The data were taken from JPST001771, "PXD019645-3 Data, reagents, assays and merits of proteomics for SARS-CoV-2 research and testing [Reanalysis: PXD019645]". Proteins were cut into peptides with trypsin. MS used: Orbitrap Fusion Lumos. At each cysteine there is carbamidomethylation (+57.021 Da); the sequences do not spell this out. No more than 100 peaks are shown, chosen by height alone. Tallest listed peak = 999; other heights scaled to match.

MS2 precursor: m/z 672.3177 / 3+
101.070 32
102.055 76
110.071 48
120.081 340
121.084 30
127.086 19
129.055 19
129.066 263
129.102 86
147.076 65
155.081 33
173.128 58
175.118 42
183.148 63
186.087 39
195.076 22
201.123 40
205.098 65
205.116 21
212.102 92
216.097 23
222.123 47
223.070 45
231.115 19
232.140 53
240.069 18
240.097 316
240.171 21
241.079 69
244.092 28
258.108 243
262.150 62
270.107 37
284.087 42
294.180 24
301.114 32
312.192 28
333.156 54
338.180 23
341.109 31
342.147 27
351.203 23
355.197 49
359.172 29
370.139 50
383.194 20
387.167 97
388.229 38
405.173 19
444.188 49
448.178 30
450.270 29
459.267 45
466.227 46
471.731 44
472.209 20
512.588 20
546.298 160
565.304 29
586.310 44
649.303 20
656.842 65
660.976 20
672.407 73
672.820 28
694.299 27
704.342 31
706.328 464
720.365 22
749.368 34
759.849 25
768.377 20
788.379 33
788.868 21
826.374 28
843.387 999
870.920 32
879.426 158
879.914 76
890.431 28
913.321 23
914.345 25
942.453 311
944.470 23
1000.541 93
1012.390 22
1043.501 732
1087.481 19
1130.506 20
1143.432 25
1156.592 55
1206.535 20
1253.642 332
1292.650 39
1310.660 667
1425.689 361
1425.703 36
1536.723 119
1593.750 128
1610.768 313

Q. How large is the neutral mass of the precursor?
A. The calculation (m/z − 1.00728) × 3 returns 2013.931 Da.

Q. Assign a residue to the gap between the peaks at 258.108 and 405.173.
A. The match is phenylalanine (F): gap 147.065, residue mass 147.068.

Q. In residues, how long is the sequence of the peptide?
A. 19 amino acid residues.

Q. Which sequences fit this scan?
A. EQFGQDGPITVHCSAGVGR
Probability correct: 0.99
Also possible: nothing close

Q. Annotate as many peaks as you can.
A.
y8 843.387
y10 1043.501
y13 1310.660
y7 706.328
y14 1425.689
F immonium 120.081
y12 1253.642
b2-H2O 240.097
y16 1610.768
y9 942.453
internal AG 129.066
b2 258.108
y6 546.298
y17++ 879.426
y16-NH3 1593.750
y15-NH3 1536.723
b3-H2O 387.167
a1 102.055
b2-NH3 241.079
internal FG 205.098
internal TV-CO 173.128
y11 1156.592
internal QFG 333.156
y2 232.140
b4-H2O 444.188
H immonium 110.071
y5 459.267
y9++ 471.731
y1 175.118
internal TV 201.123
internal GQ 186.087
y13-H2O 1292.650
y4 388.229
internal DGP 270.107
internal GP 155.081
Q immonium 101.070
internal GQD 301.114
y14-H2O++ 704.342
F immonium M+1 121.084
internal FGQD 448.178
internal QD 244.092
internal PIT 312.192
internal PIT-H2O 294.180
internal SAG 216.097
internal TVH 338.180
internal DGPI 383.194
y15-H2O++ 768.377
internal GP-CO 127.086
b3 405.173

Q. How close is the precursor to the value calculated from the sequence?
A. The m/z should be 672.3182 in theory, so the error is -0.7 ppm.